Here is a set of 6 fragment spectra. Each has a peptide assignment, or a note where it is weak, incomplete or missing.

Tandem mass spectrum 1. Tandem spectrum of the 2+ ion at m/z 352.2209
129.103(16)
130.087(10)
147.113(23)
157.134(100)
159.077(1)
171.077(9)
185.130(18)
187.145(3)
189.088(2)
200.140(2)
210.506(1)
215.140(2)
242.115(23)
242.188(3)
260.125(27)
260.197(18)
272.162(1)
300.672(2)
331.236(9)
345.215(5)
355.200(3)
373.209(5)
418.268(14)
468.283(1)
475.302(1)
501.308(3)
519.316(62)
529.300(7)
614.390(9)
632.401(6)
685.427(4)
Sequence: ALTSALK
Assignment confidence: almost certain
Mods: none | Error: -0.5 ppm | Bonds covered: 6 of 6 | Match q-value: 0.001 | Measured neutral mass: 702.427 Da
Labelled peaks:
147.113 → y1
260.197 → y2
331.236 → y3
418.268 → y4
519.316 → y5
632.401 → y6
185.130 → b2
373.209 → b4
129.103 → y1-H2O
130.087 → y1-NH3
242.188 → y2-H2O
501.308 → y5-H2O
614.390 → y6-H2O
355.200 → b4-H2O
157.134 → a2
345.215 → a4
159.077 → internal SA
171.077 → internal TS-H2O
187.145 → internal LT-CO
189.088 → internal TS
215.140 → internal LT
242.115 → internal TSA-H2O
260.125 → internal TSA
272.162 → internal SAL

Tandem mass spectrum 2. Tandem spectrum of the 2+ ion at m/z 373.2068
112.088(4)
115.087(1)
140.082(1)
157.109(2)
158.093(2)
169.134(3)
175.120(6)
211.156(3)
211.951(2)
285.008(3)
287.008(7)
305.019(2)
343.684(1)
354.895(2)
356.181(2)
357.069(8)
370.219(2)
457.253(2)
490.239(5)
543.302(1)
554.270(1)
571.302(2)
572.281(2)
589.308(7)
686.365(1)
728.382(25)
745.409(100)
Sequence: RVGGSNR
Assignment confidence: highly likely
Mods: none | Error: -0.0 ppm | Bonds covered: 5 of 6 | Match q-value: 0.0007 | Measured neutral mass: 744.399 Da
Labelled peaks:
175.120 → y1
490.239 → y5
589.308 → y6
370.219 → b4
457.253 → b5
571.302 → b6
157.109 → y1-H2O
158.093 → y1-NH3
572.281 → y6-NH3
554.270 → b6-NH3
543.302 → a6
745.409 → precursor
112.088 → imm. R-NH3

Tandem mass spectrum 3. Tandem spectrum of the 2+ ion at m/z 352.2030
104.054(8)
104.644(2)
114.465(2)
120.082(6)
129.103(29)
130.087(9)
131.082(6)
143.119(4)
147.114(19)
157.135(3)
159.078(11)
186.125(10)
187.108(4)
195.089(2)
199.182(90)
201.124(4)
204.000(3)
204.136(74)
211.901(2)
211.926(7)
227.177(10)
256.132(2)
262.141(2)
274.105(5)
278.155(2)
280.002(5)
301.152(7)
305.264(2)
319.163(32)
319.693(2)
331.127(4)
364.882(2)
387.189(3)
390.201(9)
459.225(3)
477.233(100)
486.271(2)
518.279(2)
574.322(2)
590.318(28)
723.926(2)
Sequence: IISADGK
Assignment confidence: almost certain
Mods: none | Error: +0.3 ppm | Bonds covered: 6 of 6 | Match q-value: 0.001 | Measured neutral mass: 702.391 Da
Labelled peaks:
147.114 → y1
204.136 → y2
319.163 → y3
390.201 → y4
477.233 → y5
590.318 → y6
227.177 → b2
129.103 → y1-H2O
130.087 → y1-NH3
186.125 → y2-H2O
187.108 → y2-NH3
301.152 → y3-H2O
459.225 → y5-H2O
199.182 → a2
131.082 → internal SA-CO
159.078 → internal SA
201.124 → internal IS
274.105 → internal SAD
331.127 → internal SADG
387.189 → internal ISAD

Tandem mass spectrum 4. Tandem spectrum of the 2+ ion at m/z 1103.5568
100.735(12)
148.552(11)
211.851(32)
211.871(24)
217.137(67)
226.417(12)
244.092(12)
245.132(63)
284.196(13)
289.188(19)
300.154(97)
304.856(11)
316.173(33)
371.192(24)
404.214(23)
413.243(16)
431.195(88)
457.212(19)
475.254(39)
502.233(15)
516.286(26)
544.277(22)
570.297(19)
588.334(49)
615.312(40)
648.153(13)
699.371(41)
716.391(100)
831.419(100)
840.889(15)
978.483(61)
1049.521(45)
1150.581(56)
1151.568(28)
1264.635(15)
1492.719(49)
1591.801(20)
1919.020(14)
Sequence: no confident match
Measured neutral mass: 2205.099 Da

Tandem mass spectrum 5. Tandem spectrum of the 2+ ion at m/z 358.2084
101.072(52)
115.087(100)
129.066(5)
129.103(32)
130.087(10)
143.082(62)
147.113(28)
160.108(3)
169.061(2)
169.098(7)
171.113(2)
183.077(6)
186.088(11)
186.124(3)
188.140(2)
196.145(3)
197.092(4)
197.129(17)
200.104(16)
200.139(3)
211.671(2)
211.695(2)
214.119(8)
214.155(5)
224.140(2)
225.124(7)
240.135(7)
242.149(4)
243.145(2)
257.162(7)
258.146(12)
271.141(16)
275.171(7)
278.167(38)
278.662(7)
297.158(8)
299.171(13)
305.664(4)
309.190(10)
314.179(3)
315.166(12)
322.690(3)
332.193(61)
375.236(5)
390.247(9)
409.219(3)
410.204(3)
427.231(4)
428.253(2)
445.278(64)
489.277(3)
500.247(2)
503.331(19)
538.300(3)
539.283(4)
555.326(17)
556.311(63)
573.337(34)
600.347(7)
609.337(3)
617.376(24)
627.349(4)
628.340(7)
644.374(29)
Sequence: AAQLGQK
Assignment confidence: almost certain
Mods: none | Error: -0.3 ppm | Bonds covered: 6 of 6 | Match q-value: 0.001 | Measured neutral mass: 714.402 Da
Labelled peaks:
147.113 → y1
275.171 → y2
332.193 → y3
445.278 → y4
573.337 → y5
644.374 → y6
322.690 → y6^2
143.082 → b2
271.141 → b3
129.103 → y1-H2O
130.087 → y1-NH3
257.162 → y2-H2O
258.146 → y2-NH3
315.166 → y3-NH3
428.253 → y4-NH3
556.311 → y5-NH3
278.662 → y5-NH3^2
627.349 → y6-NH3
314.179 → y6-NH3^2
115.087 → a2
243.145 → a3
171.113 → internal LG
186.088 → internal GQ
200.104 → internal AQ
214.155 → internal QL-CO
242.149 → internal QL
299.171 → internal QLG
427.231 → internal QLGQ
101.072 → imm. Q

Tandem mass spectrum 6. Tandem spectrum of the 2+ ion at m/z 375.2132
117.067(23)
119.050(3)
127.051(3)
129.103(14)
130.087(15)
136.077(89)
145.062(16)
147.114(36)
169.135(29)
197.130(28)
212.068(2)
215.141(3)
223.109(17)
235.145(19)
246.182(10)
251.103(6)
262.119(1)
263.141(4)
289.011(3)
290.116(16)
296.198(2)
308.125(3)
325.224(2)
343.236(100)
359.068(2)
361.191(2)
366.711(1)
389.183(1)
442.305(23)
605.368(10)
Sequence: GSYVPVK
Assignment confidence: highly likely
Mods: none | Error: -0.1 ppm | Bonds covered: 5 of 6 | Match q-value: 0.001 | Measured neutral mass: 748.412 Da
Labelled peaks:
147.114 → y1
246.182 → y2
343.236 → y3
442.305 → y4
605.368 → y5
145.062 → b2
308.125 → b3
129.103 → y1-H2O
130.087 → y1-NH3
325.224 → y3-H2O
127.051 → b2-H2O
290.116 → b3-H2O
389.183 → b4-H2O
117.067 → a2
169.135 → internal VP-CO
197.130 → internal VP
223.109 → internal SY-CO
235.145 → internal YV-CO
251.103 → internal SY
263.141 → internal YV
296.198 → internal VPV
136.077 → imm. Y

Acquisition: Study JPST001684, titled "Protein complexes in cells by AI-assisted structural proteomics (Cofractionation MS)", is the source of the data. Sample from Bacillus subtilis subsp. subtilis str. 168. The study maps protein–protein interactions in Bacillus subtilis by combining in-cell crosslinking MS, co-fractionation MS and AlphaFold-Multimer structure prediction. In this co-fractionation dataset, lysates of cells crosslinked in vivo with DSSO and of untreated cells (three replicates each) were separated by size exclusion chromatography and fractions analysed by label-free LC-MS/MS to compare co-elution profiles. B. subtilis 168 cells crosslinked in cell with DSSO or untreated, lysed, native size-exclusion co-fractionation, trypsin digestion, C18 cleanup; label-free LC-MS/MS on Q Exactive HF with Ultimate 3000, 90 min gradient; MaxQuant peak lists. The proteins had been digested by trypsin.